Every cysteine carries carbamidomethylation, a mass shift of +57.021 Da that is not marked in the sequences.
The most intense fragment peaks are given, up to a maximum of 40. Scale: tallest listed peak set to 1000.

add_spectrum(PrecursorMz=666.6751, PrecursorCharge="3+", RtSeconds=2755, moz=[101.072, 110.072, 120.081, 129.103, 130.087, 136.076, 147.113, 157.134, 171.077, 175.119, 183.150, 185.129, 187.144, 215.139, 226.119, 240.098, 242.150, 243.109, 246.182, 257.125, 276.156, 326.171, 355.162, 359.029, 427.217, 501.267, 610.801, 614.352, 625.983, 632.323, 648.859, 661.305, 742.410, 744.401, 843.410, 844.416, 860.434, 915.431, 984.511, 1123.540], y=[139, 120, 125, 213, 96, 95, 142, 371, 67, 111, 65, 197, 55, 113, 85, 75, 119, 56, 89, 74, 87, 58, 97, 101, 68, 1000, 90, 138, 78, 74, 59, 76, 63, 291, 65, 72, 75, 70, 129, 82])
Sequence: ALGASMQQQVNQQIPQEK (confidence 0.99)
Formula: C83H140N26O29S | Precursor mass error: +1.7 ppm | Intensity explained: 61% | Species: Homo sapiens | Neutral mass: 1997.003 Da
Peak annotations: y1 147.11; y2 276.16; y4 501.27; y5 614.35; y6 742.41; y8 984.51; y14++ 843.41; b2 185.13; b3 242.15; b9 915.43; y1-H2O 129.10; y1-NH3 130.09; a2 157.13; internal PQ 226.12; internal NQ 243.11; internal QQ 257.13; internal PQE 355.16; imm(Q) 101.07

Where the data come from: Sample organism: Homo sapiens. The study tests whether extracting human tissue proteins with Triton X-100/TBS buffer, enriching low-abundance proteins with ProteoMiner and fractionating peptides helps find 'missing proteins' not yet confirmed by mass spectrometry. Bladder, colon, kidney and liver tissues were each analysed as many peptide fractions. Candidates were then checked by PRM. The sample: material: kidney tissue; method: LC-MS/MS, Q Exactive HF. The fragments were produced by HCD.